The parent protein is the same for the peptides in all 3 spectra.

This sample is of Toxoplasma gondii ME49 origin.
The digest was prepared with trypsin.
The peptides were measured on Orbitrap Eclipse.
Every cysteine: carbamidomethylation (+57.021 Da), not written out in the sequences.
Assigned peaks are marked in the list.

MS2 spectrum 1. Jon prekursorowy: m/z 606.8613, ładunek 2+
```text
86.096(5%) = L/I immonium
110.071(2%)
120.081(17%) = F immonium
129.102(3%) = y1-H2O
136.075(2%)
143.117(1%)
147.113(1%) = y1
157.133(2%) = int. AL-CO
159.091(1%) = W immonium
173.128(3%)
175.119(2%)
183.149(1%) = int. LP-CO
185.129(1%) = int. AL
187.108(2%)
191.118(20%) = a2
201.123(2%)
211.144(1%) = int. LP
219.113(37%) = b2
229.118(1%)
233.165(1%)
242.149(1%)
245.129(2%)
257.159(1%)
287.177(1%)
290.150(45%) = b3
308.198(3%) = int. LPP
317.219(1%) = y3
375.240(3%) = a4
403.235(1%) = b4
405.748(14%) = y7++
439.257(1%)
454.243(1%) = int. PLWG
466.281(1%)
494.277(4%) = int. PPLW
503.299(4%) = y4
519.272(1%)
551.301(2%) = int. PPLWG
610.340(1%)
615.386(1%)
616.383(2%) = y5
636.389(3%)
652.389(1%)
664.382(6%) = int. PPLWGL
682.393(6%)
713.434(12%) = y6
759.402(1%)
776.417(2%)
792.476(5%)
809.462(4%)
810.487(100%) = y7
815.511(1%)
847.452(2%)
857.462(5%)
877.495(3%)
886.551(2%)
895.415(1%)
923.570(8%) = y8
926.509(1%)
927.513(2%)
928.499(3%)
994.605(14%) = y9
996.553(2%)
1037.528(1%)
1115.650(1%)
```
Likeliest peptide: AFALPPLWGLK
Assignment confidence: 0.99

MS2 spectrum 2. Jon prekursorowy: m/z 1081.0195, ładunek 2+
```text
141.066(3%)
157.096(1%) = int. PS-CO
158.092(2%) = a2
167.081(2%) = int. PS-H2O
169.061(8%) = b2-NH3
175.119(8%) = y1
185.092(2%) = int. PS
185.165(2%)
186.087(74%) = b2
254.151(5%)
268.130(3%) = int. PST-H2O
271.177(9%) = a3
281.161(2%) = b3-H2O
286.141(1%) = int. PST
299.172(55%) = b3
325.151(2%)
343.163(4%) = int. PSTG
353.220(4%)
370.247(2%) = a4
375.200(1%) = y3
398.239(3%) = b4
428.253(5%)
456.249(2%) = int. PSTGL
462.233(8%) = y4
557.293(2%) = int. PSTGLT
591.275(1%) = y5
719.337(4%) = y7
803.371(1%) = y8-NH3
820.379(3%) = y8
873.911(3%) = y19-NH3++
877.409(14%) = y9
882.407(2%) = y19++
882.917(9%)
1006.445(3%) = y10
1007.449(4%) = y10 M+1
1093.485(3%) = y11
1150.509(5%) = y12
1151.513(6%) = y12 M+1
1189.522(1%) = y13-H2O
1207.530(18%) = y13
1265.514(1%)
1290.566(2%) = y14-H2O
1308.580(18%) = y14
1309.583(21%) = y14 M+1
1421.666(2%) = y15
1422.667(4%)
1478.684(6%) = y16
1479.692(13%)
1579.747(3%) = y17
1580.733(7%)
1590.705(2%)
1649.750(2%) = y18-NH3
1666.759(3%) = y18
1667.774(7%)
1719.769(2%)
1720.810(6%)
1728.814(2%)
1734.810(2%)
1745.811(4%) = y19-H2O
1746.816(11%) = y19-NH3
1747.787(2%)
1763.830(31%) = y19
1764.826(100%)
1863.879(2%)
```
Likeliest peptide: ANLVPSTGLTGGSEGTGAESAER
Assignment confidence: 0.99

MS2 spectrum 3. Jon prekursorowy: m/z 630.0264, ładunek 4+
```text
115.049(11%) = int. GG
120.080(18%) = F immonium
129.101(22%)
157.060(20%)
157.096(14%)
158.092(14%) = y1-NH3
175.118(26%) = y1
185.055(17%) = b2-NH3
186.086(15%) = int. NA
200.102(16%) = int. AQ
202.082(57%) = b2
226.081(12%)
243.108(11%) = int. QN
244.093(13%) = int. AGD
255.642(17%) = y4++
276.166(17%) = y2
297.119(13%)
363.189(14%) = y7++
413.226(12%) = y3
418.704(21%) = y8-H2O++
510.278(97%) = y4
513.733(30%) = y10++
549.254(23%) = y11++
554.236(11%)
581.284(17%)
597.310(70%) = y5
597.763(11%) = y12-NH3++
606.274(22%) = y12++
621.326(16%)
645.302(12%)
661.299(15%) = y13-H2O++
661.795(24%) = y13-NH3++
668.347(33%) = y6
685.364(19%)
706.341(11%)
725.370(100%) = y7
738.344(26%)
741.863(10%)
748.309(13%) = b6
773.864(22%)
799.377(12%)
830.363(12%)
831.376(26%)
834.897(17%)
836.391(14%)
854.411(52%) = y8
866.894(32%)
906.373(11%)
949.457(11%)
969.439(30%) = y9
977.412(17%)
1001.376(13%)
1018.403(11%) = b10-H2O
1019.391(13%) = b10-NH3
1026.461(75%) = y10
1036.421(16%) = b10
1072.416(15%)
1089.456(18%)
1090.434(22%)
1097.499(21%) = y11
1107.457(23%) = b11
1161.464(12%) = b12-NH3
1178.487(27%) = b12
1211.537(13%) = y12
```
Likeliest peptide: SNFDFHSGGSAAQNAGDEGASPHTR
Assignment confidence: 0.99

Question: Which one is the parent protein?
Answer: Uncharacterized protein (TGME49_203980, S8GE08).